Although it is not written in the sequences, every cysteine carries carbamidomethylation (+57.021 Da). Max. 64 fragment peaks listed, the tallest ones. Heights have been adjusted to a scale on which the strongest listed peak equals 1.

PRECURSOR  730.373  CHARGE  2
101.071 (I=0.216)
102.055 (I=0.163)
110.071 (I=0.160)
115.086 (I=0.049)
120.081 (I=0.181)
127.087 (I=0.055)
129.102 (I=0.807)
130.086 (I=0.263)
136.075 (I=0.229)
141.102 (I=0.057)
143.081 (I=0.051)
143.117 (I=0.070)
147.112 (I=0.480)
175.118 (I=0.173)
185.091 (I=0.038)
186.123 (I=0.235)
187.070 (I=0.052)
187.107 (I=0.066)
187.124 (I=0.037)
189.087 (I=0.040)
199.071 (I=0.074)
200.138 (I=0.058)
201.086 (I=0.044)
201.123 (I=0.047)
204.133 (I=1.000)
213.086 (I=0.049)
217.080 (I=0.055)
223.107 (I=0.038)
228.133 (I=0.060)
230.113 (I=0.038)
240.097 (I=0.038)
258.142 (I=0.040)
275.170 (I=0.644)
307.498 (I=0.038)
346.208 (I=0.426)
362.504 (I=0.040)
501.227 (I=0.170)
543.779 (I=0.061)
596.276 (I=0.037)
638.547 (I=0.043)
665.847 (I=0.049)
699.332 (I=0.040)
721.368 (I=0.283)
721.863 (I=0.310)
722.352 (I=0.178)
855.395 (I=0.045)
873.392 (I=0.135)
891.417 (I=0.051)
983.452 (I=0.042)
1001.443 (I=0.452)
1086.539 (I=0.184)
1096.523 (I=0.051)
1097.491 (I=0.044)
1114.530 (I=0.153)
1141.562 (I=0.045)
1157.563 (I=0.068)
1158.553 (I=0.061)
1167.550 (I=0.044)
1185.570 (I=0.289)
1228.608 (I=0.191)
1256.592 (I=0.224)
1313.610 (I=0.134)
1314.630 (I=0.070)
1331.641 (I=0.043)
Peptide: ESLEREEQIAAGK (confidence 0.99)
Modified residues: none
Calculated monoisotopic mass: 1458.7314 Da
Bonds covered: 8 of 12
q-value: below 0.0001
Source protein: Trigger factor C-terminal domain-containing protein (PTTT1_LOCUS6190, A0A8J9RZG7)
Species: Phaeodactylum tricornutum
Residues the ladder does not order: L3-E7
Fragment assignments:
101.071 Q immonium
102.055 a1
115.086 int. AA-CO
129.102 y1-H2O
130.086 y1-NH3
143.081 int. AA
147.112 y1
186.123 y2-H2O
187.107 y2-NH3
189.087 a2
199.071 b2-H2O
201.123 int. SL
204.133 y2
217.080 b2
258.142 y3-NH3
275.170 y3
346.208 y4
501.227 b8^2+
665.847 y12^2+
721.368 prec-H2O^2+
721.863 prec-NH3^2+
873.392 b7
983.452 b8-H2O
1001.443 b8
1086.539 a9
1096.523 b9-H2O
1097.491 b9-NH3
1114.530 b9
1167.550 b10-H2O
1185.570 b10
1228.608 a11
1256.592 b11
1313.610 b12

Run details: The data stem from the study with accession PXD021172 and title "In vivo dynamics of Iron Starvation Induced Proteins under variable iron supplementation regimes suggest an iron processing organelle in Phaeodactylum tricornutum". The sample material stems from Phaeodactylum tricornutum. Sample conditions: material: cells. Digestion enzyme: trypsin. Instrument: Q Exactive Plus.